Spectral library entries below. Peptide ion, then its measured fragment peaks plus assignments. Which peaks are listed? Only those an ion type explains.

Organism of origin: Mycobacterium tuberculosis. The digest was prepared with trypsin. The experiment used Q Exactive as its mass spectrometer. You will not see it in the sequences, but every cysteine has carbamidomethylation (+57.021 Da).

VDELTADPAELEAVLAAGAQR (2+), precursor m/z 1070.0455
169.10 ... 9 [int(PA)]
175.12 ... 29 [y1+]
215.10 ... 26 [b2+]
215.14 ... 12 [int(LT)]
243.13 ... 10 [int(EL)]
245.08 ... 14 [int(DE)]
344.15 ... 30 [b3+]
358.16 ... 15 [int(DEL)]
431.23 ... 10 [y4+]
457.22 ... 9 [b4+]
573.31 ... 19 [y6+]
686.40 ... 20 [y7+]
726.33 ... 9 [b7-H2O+]
785.46 ... 10 [y8+]
856.49 ... 18 [y9+]
985.55 ... 11 [y10+]
1098.63 ... 19 [y11+]
1227.68 ... 9 [y12+]
1395.77 ... 100 [y14+]
1510.79 ... 19 [y15+]
Chance of being right: 99%